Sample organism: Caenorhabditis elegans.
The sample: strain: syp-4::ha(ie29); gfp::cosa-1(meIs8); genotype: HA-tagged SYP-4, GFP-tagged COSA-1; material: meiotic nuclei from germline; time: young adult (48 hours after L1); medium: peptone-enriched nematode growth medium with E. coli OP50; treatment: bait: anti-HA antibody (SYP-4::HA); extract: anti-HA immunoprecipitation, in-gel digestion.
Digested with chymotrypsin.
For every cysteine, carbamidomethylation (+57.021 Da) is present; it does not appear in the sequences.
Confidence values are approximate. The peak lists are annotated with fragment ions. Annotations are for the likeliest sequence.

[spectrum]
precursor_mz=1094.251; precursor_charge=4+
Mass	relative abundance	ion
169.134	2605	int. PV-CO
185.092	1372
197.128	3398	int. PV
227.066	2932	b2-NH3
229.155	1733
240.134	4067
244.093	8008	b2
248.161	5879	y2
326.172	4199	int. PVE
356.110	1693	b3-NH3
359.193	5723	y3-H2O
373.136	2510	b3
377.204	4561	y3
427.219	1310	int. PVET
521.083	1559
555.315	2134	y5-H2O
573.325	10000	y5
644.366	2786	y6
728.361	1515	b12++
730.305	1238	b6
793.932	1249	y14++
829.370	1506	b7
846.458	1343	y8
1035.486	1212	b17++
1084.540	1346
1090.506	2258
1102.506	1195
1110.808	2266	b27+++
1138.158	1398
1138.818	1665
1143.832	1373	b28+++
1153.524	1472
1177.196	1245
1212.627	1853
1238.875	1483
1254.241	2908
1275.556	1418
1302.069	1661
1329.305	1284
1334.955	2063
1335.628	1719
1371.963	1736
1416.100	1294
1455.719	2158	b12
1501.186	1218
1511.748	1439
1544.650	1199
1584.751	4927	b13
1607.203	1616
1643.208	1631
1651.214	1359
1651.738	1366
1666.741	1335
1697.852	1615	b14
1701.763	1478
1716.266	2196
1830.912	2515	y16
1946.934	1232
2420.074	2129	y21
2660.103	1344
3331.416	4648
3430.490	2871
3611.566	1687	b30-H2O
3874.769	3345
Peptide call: DQEKNDVIERVEEIQEDEDDDDEQREEVVTTAPVETK [confident, 99%]
Elemental formula: C178H285N49O79 | Share of listed intensity explained: 57% | Cleavages seen: 18 of 36 | From protein: Chromo domain-containing protein cec-4 (cec-4, Q19972) | Species: Caenorhabditis elegans | Measured neutral mass: 4372.975 Da | Stretches of unproven order: D1-Q2, K4-D6, I8-E12, Q15-E16, E18-D21, D22-E23, Q24-E27, P33-V34, T36-K37